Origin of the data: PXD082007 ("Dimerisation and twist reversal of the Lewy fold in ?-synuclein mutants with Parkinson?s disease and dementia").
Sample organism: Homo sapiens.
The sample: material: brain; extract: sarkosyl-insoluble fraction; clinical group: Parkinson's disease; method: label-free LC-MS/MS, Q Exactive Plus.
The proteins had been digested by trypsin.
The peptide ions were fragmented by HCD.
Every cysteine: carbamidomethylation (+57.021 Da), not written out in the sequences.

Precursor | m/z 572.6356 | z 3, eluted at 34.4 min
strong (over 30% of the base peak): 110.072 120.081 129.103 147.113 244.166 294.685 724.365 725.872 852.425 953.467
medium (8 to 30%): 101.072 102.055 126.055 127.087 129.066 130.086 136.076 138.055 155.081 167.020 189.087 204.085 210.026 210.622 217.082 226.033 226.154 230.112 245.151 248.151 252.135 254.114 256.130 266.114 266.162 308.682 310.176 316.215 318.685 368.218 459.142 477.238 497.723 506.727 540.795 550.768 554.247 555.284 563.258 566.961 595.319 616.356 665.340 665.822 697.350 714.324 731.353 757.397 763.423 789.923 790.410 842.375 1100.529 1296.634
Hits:
1. HKGPPVFTQEERYK (99%)
Mods: none
Chemical formula: C78H118N22O22
Bonds covered: 11 of 13
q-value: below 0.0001
Protein match: Ethanolamine-phosphate cytidylyltransferase (PCYT2, Q99447)
Location: 65-78
Measured neutral mass: 1714.885 Da
Ions assigned: y1 at 147.11; y2 at 310.18; y4 at 595.32; y5 at 724.37; y6 at 852.43; y7 at 953.47; y7^2 at 477.24; y8 at 1100.53; y8^2 at 550.77; y10 at 1296.63; y11^2 at 697.35; y12^2 at 725.87; y13^2 at 789.92; b2 at 266.16; b4^2 at 210.62; b6 at 616.36; b6^2 at 308.68; b7 at 763.42; y1-18 at 129.10; y1-17 at 130.09; b2-18 at 248.15; precursor-17^3 at 566.96; internal-GP-28 at 127.09; internal-GP at 155.08; internal-TQ at 230.11; internal-GPP at 252.14; immonium Q at 101.07; immonium E at 102.06; immonium H at 110.07; immonium F at 120.08; immonium Y at 136.08